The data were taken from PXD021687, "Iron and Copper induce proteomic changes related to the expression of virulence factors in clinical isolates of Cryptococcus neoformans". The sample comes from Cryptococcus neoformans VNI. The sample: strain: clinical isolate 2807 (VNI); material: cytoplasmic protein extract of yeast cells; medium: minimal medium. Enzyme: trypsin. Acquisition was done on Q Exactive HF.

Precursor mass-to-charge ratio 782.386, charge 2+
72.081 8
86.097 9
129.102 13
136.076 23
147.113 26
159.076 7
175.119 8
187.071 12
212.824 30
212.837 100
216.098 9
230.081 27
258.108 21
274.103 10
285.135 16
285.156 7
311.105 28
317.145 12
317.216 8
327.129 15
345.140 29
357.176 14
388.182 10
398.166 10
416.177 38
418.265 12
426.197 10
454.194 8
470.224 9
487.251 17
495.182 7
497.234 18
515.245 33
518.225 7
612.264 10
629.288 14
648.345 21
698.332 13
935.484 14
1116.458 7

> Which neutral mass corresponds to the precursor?
Computed: 1562.757 Da. Method: (m/z − 1.00728) × 2.

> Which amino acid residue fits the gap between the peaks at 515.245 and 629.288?
The gap is 114.043, which matches asparagine (N), residue mass 114.043.

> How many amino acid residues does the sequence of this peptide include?
It has 15 residues.

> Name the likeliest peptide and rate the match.
ASGEAVNPQEYTAVK, confident, 99%

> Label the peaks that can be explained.
72.081: imm V, 129.102: y1-H2O, 136.076: imm Y, 147.113: y1, 159.076: b2, 216.098: b3, 258.108: internal-GEA, 274.103: internal-SGE, 285.156: internal-AVN, 317.145: a4, 317.216: y3, 327.129: b4-H2O, 345.140: b4, 357.176: internal-GEAV, 388.182: a5, 398.166: b5-H2O, 416.177: b5, 418.265: y4, 487.251: a6, 497.234: b6-H2O, 515.245: b6, 518.225: internal-PQEY, 612.264: b7-NH3, 629.288: b7, 935.484: y8

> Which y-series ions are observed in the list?
y1, y3, y4 and y8.